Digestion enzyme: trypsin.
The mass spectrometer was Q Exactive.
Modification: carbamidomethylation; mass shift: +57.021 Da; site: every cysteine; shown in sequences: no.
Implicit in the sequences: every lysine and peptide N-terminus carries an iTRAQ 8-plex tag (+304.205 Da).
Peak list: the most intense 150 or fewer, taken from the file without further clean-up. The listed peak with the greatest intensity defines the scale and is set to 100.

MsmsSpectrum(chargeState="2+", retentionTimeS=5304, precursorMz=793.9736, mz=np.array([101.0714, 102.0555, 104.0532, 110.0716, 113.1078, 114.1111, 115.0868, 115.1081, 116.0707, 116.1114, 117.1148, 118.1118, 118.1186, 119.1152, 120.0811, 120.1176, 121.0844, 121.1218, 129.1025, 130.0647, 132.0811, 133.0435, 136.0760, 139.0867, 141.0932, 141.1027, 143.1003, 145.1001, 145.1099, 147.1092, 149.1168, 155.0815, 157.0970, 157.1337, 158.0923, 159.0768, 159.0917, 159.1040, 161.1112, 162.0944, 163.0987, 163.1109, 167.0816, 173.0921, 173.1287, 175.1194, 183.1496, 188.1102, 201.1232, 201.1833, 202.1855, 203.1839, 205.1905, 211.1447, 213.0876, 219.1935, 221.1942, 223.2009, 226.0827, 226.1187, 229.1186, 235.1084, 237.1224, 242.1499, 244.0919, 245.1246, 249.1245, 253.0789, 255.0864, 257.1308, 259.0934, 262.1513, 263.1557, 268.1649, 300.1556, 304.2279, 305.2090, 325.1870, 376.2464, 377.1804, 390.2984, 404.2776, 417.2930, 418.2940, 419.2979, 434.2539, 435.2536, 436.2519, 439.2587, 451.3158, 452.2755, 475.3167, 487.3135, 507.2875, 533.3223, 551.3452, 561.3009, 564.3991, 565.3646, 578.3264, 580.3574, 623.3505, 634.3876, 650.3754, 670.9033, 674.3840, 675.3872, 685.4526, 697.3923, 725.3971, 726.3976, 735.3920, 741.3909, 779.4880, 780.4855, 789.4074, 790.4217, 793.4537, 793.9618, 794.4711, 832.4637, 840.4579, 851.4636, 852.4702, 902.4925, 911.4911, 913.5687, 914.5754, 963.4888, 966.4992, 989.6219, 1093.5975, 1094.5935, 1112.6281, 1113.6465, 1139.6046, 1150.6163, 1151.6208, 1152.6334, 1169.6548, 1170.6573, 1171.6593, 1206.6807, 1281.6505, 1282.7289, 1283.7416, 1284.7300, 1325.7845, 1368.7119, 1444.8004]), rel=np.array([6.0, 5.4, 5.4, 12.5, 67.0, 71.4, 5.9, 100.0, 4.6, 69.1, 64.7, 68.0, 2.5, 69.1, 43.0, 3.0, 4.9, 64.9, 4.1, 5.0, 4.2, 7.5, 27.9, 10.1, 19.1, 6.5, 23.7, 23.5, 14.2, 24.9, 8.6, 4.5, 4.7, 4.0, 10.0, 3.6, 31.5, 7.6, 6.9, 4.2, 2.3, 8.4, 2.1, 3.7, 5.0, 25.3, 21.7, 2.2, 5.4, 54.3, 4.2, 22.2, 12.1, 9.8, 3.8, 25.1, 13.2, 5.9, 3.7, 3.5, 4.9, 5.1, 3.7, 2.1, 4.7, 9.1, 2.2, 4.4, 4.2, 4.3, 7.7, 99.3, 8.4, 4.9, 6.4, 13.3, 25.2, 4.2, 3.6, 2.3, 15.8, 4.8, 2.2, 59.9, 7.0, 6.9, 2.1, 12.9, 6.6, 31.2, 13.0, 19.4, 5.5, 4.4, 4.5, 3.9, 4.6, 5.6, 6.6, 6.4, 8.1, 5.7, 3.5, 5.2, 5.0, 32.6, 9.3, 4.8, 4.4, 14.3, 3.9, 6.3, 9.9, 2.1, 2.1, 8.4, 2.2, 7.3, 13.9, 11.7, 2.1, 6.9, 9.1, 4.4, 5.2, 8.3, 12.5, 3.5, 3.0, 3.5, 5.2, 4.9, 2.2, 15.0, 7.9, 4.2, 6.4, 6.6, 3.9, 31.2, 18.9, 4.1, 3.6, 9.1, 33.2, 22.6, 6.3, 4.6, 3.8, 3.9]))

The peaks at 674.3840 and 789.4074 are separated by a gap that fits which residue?
The distance between the peaks is 115.0234, which fits the residue mass of aspartate (D), 115.0269.

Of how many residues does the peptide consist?
The peptide has 12 residues.

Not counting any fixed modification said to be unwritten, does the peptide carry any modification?
No, none to report.

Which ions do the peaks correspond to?
y1 +R: 175.1194
y2 +S: 262.1513
y3 +D: 377.1804
y5 +LA: 561.3009
y6 +I: 674.3840
y7 +D: 789.4074
y8 +L: 902.4925
y10 +PL: 1112.6281
y11 +G: 1169.6548
b1 +L: 418.2940
b2 +G: 475.3167
b4 +PL: 685.4526
b6 +LD: 913.5687
b10: 1325.7845
y1-NH3: 158.0923
y2-NH3: 245.1246
y11-H2O: 1151.6208
a1: 390.2984
GPL internal: 268.1649
LAD internal: 300.1556
reporter: 113.1078
reporter: 114.1111
reporter: 115.1081
reporter: 116.1114
reporter: 117.1148
reporter: 118.1118
reporter: 118.1186
reporter: 119.1152
reporter: 120.1176
reporter: 121.1218
y2 M+1: 263.1557
b1 M+1: 419.2979
y6 M+1: 675.3872
b6 M+1: 914.5754
y11-H2O M+1: 1152.6334
y11 M+1: 1170.6573
y11 M+2: 1171.6593

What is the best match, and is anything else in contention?
LGPLLDILADSR
P(correct): 99%

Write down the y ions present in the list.
y1, y2, y3, y5, y6, y7, y8, y10 and y11.

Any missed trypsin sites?
No.